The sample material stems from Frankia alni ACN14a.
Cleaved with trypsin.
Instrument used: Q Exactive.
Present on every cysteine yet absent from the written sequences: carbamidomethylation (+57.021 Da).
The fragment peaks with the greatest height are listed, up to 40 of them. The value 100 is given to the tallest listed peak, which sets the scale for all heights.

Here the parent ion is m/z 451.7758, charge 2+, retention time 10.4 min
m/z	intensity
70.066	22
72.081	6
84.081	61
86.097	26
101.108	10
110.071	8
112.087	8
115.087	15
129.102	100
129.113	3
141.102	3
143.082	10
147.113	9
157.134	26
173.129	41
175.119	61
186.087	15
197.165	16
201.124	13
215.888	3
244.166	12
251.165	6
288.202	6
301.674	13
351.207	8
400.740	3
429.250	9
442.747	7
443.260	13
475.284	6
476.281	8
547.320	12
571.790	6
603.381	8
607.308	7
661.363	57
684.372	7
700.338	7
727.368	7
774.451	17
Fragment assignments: 175.119 = y1 +R, 476.281 = y4 +TTV, 547.320 = y5 +A, 661.363 = y6 +N, 774.451 = y7 +I, 101.108 = a1, 443.260 = precursor-17^2+, 72.081 = imm(V), 84.081 = imm(K-17), 86.097 = imm(L/I), 112.087 = imm(R-17), 129.113 = imm(R)
Proposed peptides: {"KINATTVR": "99%"}
Formula: C38H71N13O12
Theoretical neutral mass: 901.5345 Da
Mass error: +2.8 ppm
Bond coverage: 5 of 7
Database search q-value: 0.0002
Taxon: Frankia alni
Precursor neutral mass: 901.537 Da